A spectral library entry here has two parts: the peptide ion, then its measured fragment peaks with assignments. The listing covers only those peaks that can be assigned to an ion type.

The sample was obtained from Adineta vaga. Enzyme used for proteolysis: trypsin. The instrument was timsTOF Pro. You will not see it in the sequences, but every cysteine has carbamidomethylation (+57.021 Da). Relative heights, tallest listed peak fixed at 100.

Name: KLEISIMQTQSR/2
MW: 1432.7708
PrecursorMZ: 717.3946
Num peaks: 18
371.227 5 b3
466.307 1 b4-H2O
484.312 4 b4
491.255 2 y4
553.336 1 b5-H2O
588.280 2 y10-NH3++
601.315 1 y5-H2O
619.321 4 y5
684.427 1 b6
750.356 11 y6
815.470 2 b7
863.443 6 y7
932.469 1 y8-H2O
950.471 14 y8
1063.560 7 y9
1192.601 8 y10
1305.681 1 y11
1433.779 100 precursor
Est. probability: 0.99